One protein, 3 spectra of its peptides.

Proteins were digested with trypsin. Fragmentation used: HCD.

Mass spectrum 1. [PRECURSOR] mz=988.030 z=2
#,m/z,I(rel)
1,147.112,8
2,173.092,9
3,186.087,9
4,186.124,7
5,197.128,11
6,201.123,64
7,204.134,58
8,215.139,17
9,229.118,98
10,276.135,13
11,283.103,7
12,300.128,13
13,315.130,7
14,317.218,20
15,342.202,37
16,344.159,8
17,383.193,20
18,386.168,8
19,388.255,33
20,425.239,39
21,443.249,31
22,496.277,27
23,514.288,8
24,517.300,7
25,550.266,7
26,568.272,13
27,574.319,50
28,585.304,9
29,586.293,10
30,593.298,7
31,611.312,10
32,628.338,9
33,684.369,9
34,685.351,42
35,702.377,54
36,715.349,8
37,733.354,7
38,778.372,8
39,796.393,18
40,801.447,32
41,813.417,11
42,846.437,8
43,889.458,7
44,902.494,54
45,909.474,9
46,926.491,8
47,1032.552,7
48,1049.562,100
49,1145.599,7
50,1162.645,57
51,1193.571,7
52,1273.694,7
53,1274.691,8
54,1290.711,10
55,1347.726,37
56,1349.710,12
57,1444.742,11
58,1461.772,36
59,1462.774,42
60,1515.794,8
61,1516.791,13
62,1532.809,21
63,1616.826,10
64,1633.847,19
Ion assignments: y1 +K 147.112, y2 +G 204.134, y3 +I 317.218, y4 +A 388.255, y5 +E 517.300, y6 +G 574.319, y7 +Q 702.377, y8 +V 801.447, y9 +T 902.494, y10 +F 1049.562, y11 +I 1162.645, y12 +Q 1290.711, y13 +G 1347.726, y14 +N 1461.772, y15 +A 1532.809, y16 +T 1633.847, b2 +DL 229.118, b3 +L 342.202, b4 +T 443.249, b5 +A 514.288, b7 +NG 685.351, b8 +Q 813.417, b9 +I 926.491, y2-H2O 186.124, y7-H2O 684.369, y14-NH3 1444.742, y15-NH3 1515.794, y16-NH3 1616.826, b4-H2O 425.239, b5-H2O 496.277, b9-NH3 909.474, a2 201.123, internal TA 173.092, internal AN 186.087, internal LT-H2O 197.128, internal LT 215.139, internal NGQ 300.128, internal QGE 315.130, internal TANG 344.159, internal QGEA 386.168, y14 iso1 1462.774, y15-NH3 iso1 1516.791
Call: DLLTANGQIFTVQGEAIGK
Confidence: confident
Runners-up: none close

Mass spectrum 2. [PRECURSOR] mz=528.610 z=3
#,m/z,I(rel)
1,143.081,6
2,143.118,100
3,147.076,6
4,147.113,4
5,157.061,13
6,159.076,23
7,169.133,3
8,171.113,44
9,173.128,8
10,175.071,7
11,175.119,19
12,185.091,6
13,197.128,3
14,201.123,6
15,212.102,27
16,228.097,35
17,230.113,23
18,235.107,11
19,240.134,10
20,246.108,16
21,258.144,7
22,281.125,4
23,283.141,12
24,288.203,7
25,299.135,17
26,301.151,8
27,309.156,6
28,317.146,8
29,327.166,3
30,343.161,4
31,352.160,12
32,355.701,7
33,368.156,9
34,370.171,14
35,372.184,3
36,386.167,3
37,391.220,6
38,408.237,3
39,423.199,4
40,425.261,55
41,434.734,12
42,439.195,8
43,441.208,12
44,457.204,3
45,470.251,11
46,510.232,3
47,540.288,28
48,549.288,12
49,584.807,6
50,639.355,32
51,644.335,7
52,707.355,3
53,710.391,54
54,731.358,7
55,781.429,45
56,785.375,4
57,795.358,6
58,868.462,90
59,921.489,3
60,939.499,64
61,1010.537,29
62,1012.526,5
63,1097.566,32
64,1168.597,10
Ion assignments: y1 +R 175.119, y2 +I 288.203, y3 +H 425.261, y4 +D 540.288, y5 +V 639.355, y6 +A 710.391, y6 2+ 355.701, y7 +A 781.429, y7 2+ 391.220, y8 +S 868.462, y8 2+ 434.734, y9 +A 939.499, y9 2+ 470.251, y10 +A 1010.537, y11 +S 1097.566, y11 2+ 549.288, y12 +A 1168.597, y12 2+ 584.807, y15 2+ +SSA 707.355, b2 +GL 171.113, b3 +S 258.144, y3-NH3 408.237, y9-H2O 921.489, b3-H2O 240.134, b4-H2O 327.166, b10-H2O 785.375, a2 143.118, internal AA 143.081, internal SS-CO 147.076, internal SS-H2O 157.061, internal SA 159.076, internal LS-CO 173.128, internal SS 175.071, internal LS 201.123, internal SAA-H2O 212.102, internal SSA-H2O 228.097, internal SAA 230.113, internal SSA 246.108, internal AASA 301.151, internal SSAA 317.146, internal VDH 352.160, internal AVDH 423.199
Call: GLSSAASAASAAVDHIR
Confidence: confident
Runners-up: none close

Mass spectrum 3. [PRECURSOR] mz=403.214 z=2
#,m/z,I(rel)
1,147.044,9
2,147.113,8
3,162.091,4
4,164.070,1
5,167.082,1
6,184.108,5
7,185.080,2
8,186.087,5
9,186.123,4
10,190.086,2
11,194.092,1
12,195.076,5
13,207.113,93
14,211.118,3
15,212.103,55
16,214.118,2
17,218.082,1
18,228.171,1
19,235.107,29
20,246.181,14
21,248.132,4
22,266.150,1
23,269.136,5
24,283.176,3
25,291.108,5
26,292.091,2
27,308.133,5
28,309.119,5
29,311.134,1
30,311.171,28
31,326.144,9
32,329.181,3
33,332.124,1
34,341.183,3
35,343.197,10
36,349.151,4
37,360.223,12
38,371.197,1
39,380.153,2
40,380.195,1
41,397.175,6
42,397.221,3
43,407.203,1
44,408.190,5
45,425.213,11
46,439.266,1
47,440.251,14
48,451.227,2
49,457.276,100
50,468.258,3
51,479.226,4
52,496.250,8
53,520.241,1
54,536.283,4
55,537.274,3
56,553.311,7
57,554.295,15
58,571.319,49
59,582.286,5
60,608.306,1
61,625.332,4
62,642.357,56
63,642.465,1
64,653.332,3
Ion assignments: y1 +K 147.113, y2 +V 246.181, y3 +N 360.223, y4 +P 457.276, y5 +N 571.319, y6 +A 642.357, b2 +YA 235.107, b3 +N 349.151, y2-H2O 228.171, y3-NH3 343.197, y4-H2O 439.266, y4-NH3 440.251, y5-NH3 554.295, y6-NH3 625.332, b3-NH3 332.124, a2 207.113, internal NP-CO 184.108, internal AN 186.087, internal NV-CO 186.123, internal NP 212.103, internal NV 214.118, internal PNV 311.171, internal NPN 326.144, internal NPNV 425.213
Call: YANPNVK
Confidence: confident
Runners-up: none close

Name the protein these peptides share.
Malate dehydrogenase (mdh, P61973, Bdellovibrio bacteriovorus).

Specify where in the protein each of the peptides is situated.
DLLTANGQIFTVQGEAIGK (102-120), YANPNVK (121-127), GLSSAASAASAAVDHIR (245-261).

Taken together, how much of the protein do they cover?
Sequence coverage: 43/335 residues, 13%.